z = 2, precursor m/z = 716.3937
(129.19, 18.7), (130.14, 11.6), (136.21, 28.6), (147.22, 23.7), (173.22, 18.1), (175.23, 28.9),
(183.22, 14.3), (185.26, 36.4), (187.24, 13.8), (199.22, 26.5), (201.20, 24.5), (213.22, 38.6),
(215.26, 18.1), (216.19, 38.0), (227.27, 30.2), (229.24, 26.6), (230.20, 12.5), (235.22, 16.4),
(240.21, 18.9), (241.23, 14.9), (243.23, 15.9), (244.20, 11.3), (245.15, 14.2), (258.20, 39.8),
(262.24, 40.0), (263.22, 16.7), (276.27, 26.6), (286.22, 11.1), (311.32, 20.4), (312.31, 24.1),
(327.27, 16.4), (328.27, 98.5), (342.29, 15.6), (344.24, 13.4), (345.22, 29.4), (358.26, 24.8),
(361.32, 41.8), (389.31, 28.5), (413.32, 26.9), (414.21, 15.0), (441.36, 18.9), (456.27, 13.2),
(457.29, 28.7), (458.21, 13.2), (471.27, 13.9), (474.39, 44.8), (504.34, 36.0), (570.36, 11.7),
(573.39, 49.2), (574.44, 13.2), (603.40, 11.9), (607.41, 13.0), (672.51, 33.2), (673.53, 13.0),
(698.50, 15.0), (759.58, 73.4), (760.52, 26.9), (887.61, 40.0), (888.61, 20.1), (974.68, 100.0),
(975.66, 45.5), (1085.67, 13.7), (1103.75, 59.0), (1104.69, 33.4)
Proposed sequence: LSQESQSVVIVSR
Certainty: firm, 99%
Mods: none | Formula: C60H106N18O22 | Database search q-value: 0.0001 | Residues the ladder does not order: L1-S2
Annotation:
ion	m/z
y9	974.68
y7	759.58
y10	1103.75
y5	573.39
y9 13C	975.66
y4	474.39
y3	361.32
y2	262.24
y8	887.61
y10 13C	1104.69
y6	672.51
y1	175.23
b2	201.20
b3-17	312.31
b3-18	311.32
y8 13C	888.61
b4-17	441.36
a2	173.22
b2-18	183.22
y10-18	1085.67
y3-17	344.24
y5 13C	574.44
y6 13C	673.53

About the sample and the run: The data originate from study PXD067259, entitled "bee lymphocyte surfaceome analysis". The specimen is from Apis mellifera. Experimental condition: material: hemocytes; extract: cell-surface tryptic shaving peptides. The sample was digested using trypsin. Instrument = Orbitrap Exploris 240; fragmentation = HCD. Fragment tolerance: 0.5 m/z.